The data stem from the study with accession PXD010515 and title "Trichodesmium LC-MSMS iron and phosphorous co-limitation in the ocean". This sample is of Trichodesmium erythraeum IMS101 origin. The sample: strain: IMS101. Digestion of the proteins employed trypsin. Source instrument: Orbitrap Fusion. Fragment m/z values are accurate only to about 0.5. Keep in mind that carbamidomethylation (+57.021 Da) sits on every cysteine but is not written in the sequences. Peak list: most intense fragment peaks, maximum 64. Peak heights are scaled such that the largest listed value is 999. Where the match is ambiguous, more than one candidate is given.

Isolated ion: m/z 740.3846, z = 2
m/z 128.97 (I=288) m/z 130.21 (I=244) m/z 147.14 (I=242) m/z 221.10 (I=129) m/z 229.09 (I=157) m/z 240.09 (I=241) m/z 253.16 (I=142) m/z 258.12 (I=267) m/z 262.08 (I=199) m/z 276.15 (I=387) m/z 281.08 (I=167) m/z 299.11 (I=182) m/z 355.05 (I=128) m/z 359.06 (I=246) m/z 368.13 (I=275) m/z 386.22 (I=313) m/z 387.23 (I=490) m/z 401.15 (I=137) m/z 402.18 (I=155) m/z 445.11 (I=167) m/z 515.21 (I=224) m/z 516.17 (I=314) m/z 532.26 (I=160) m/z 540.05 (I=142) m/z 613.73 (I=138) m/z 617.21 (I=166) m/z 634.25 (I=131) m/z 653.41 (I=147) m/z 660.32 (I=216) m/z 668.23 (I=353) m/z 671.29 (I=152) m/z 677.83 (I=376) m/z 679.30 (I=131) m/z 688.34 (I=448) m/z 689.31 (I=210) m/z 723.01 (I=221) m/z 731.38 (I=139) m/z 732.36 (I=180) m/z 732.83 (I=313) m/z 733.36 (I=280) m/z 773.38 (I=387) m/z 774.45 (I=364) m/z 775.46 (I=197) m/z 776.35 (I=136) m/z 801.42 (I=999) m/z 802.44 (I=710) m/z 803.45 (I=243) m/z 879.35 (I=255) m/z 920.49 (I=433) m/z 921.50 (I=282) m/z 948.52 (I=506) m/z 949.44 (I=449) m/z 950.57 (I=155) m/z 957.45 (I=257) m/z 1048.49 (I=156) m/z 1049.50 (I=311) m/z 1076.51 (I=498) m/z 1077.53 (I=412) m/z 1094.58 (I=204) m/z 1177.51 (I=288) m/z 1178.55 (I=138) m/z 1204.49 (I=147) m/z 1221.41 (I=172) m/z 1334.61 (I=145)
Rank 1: LRDMTALFQQEK
Conf.: secure
Molecular formula: C64H106N18O20S; Calculated mass: 1478.7551 Da; Intensity explained: 38%; Bonds covered: 8 of 11; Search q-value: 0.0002; From protein: ATP-binding region, ATPase-like (Tery_4127, Q10X89); Residues: 574-585; Organism: Trichodesmium erythraeum; Precursor neutral mass: 1478.755 Da; Order taken from the database: L1-M4
Fragment assignments: 147.14 is y1, 276.15 is y2, 532.26 is y4, 679.30 is y5, 516.17 is b4, 617.21 is b5, 688.34 is b6, 801.42 is b7, 948.52 is b8, 1076.51 is b9, 1204.49 is b10, 258.12 is y2-H2O, 386.22 is y3-H2O, 515.21 is y4-NH3, 253.16 is b2-NH3, 368.13 is b3-NH3, 671.29 is b6-NH3, 660.32 is a6, 731.38 is p-H2O^2, 689.31 is b6 iso1, 1077.53 is b9 iso1